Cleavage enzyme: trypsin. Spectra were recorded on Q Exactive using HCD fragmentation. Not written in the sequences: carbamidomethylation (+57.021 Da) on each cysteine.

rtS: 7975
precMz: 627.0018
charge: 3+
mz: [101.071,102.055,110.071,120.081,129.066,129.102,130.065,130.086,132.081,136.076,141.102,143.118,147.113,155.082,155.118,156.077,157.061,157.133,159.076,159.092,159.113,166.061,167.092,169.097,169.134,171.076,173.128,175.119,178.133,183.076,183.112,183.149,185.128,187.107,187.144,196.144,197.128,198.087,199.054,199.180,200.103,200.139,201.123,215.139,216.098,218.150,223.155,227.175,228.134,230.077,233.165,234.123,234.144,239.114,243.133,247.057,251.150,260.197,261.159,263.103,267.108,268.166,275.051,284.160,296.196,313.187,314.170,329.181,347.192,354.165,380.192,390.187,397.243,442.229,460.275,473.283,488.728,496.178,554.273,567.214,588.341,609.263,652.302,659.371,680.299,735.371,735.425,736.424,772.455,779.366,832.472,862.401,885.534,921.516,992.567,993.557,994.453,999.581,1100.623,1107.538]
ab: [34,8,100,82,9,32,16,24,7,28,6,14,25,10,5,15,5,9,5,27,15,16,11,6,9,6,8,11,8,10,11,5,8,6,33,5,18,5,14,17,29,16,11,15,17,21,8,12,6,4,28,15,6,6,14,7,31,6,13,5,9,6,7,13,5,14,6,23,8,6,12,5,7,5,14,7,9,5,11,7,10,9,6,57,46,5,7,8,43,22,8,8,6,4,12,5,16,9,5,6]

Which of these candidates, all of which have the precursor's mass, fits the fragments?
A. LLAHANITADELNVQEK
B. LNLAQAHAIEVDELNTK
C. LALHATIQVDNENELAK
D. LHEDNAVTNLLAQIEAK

Candidate D: LHEDNAVTNLLAQIEAK.

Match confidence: 99%
Identified fragments: 101.071: imm. Q, 102.055: imm. E, 110.071: imm. H, 129.102: y1-H2O+, 130.086: y1-NH3+, 147.113: y1+, 200.139: y2-H2O+, 201.123: y2-NH3+, 218.150: y2+, 223.155: a2+, 251.150: b2+, 313.187: internal LAQ, 314.170: internal IEA, 329.181: y3-H2O+, 347.192: y3+, 380.192: b3+, 390.187: b7++, 442.229: internal AQIE, 460.275: y4+, 488.728: b9-H2O++, 496.178: internal HEDN, 554.273: b10++, 609.263: b5+, 652.302: a6+, 659.371: y6+, 680.299: b6+, 772.455: y7+, 779.366: b7+, 862.401: b8-H2O+, 885.534: y8+, 994.453: b9+, 999.581: y9+, 1100.623: y10+, 1107.538: b10+